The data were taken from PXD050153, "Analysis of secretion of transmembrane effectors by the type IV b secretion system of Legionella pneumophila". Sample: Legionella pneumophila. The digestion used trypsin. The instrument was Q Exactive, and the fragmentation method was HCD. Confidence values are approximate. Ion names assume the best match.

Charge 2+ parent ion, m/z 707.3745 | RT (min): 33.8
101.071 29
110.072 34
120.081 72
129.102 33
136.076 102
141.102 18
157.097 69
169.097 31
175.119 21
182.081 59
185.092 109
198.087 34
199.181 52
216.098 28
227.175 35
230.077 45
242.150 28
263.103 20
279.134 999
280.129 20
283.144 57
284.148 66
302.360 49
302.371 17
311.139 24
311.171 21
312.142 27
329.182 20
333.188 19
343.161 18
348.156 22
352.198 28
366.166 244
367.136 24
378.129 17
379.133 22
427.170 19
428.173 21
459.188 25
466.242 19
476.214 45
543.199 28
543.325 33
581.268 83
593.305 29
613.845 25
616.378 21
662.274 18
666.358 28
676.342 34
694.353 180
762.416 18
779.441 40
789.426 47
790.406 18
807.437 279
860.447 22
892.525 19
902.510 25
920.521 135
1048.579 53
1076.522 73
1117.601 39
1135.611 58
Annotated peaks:
* 101.071 = imm(Q)
* 110.072 = imm(H)
* 136.076 = imm(Y)
* 157.097 = internal SP-CO
* 182.081 = y1
* 185.092 = internal SP
* 198.087 = internal QS-H2O
* 199.181 = internal LL-CO
* 216.098 = internal QS
* 227.175 = internal LL
* 230.077 = internal ND
* 242.150 = internal IQ
* 279.134 = y2
* 311.171 = internal IQS-H2O
* 329.182 = internal IQS
* 343.161 = internal NDL
* 348.156 = y3-H2O
* 352.198 = b3
* 366.166 = y3
* 367.136 = internal HND
* 466.242 = b4
* 476.214 = y4-H2O
* 581.268 = b5
* 666.358 = a6
* 676.342 = b6-H2O
* 694.353 = b6
* 779.441 = a7
* 789.426 = b7-H2O
* 790.406 = b7-NH3
* 807.437 = b7
* 892.525 = a8
* 902.510 = b8-H2O
* 920.521 = b8
* 1048.579 = b9
* 1117.601 = b10-H2O
* 1135.611 = b10
Shortlist:
  LTHNDLLIQSPY 99%
Modifications: none
Theoretical neutral mass: 1412.7300 Da
Precursor error: +3.2 ppm
Share of listed intensity explained: 79%
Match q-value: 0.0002
Observed mass: 1412.734 Da